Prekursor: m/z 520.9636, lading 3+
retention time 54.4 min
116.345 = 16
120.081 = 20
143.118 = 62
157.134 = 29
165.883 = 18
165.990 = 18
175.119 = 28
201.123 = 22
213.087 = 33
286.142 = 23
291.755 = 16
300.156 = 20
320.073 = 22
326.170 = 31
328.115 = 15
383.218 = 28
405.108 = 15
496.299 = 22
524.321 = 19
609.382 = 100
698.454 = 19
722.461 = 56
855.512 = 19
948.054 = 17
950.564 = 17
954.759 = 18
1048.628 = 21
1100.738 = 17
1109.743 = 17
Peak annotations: 143.118 [a(2)]; 175.119 [y(1)]; 213.087 [int DP]; 286.142 [b(3)]; 300.156 [int ADI]; 326.170 [int IDP]; 328.115 [int DPD]; 383.218 [y(3)]; 496.299 [y(4)]; 524.321 [y(9)++]; 609.382 [y(5)]; 722.461 [y(6)]; 950.564 [y(8)]
Candidate sequences:
1. VADIDPDLIIIAHR, 99%
Chemical formula: C70H117N19O21; Theoretical neutral mass: 1559.8671 Da; Explained intensity: 60%; Bonds covered: 8 of 13; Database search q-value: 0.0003; Residues the ladder does not order: V1-D3, I4-D5, D7-L8, A12-H13

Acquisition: This sample is of Bacillus amyloliquefaciens origin. The sample: strain: Ba168 (CGMCC 6462); material: culture supernatant proteins; medium: inorganic nitrogen medium (glucose, ammonium sulfate); time: 72 h; extract: ammonium sulfate precipitate, tryptic digest. For digestion, trypsin was used. Note that the instrument was Q Exactive.